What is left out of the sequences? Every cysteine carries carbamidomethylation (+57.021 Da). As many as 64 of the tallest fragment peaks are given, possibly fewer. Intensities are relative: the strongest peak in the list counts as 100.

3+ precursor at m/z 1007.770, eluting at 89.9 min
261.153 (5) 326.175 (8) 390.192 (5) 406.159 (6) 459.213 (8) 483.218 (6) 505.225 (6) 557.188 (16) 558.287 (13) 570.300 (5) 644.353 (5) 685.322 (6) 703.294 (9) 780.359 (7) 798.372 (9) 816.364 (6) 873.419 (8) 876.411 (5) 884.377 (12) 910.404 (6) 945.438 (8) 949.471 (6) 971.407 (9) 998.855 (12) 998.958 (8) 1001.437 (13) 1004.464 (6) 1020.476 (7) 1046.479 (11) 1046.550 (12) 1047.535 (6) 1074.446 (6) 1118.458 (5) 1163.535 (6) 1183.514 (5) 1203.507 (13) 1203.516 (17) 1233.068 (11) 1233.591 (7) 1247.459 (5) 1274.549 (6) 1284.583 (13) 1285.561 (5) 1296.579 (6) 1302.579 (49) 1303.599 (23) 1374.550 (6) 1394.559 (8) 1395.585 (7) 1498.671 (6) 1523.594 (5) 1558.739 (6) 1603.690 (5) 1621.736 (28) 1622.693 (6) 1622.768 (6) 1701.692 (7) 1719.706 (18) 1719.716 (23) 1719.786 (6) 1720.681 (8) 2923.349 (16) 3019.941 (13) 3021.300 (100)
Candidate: ENEKPAEFEEVPVEFEM[Oxidation]SDLVS[Phospho]ENK
Match probability: 0.99
Modifications: oxidation on M17 and phosphorylation on S22
Chemical formula: C127H194N29O52PS
Monoisotopic mass: 3020.2886 Da
Order taken from the database: E1-E7, F15-E16, D19-L20, N24-K25
Interpreted peaks:
m/z 3021.300: prec
m/z 1302.579: b11
m/z 1621.736: y14-H3PO4
m/z 1719.716: y14
m/z 1203.516: b10
m/z 557.188: y4
m/z 558.287: y5-H3PO4
m/z 1203.507: y20-H2O++
m/z 1284.583: b11-H2O
m/z 884.377: y7
m/z 1233.068: b21++
m/z 703.294: PAEFEE internal
m/z 971.407: y8
m/z 798.372: b7
m/z 1394.559: y11
m/z 459.213: y4-H3PO4
m/z 945.438: b8
m/z 873.419: y8-H3PO4
m/z 780.359: b7-H2O
m/z 1020.476: y9-H3PO4
m/z 1701.692: y14-H2O
m/z 483.218: b4-H2O
m/z 1622.693: y13
m/z 406.159: EFE internal
m/z 1163.535: y20-H3PO4++
m/z 505.225: FEEV internal
m/z 1296.579: y11-H3PO4
m/z 1183.514: b20++
m/z 1285.561: b11-NH3
m/z 390.192: y3
m/z 1118.458: y9
m/z 261.153: y2
m/z 1523.594: y12

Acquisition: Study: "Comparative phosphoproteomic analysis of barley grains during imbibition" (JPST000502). The sample: organism: Hordeum vulgare; strain: Golden Promise; material: embryo; extract: phosphopeptide enrichment (HAMMOC, titania). The proteins underwent trypsin digestion. Measurements were performed with TripleTOF 5600 as the instrument.